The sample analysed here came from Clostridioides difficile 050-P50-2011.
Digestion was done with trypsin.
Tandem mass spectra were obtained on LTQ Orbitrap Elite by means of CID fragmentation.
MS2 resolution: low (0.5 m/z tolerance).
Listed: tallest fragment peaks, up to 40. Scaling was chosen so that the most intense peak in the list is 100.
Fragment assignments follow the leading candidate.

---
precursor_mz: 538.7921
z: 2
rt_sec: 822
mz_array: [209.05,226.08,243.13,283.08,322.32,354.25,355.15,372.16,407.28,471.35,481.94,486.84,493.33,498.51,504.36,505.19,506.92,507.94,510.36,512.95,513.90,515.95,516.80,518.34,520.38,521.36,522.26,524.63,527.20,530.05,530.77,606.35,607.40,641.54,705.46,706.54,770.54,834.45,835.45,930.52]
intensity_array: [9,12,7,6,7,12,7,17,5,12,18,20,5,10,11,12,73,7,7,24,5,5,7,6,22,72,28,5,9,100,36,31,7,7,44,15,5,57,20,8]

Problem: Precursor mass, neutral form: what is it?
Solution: The calculation (m/z − 1.00728) × 2 returns 1075.570 Da.

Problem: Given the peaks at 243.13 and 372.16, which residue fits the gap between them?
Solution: With a residue mass of 129.04, glutamate (E) matches the gap of 129.03.

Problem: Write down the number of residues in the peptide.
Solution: It has 9 residues.

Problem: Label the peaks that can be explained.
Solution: {"407.28": "y3", "606.35": "y5", "705.46": "y6", "834.45": "y7", "481.94": "y8++", "243.13": "b2", "372.16": "b3", "471.35": "b4", "930.52": "b8", "518.34": "y4-NH3", "226.08": "b2-NH3", "354.25": "b3-H2O", "530.05": "parent-H2O++", "530.77": "parent-NH3++", "607.40": "y5 M+1", "706.54": "y6 M+1", "835.45": "y7 M+1"}

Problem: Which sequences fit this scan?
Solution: NKEVAQM(ox)IK [0.99]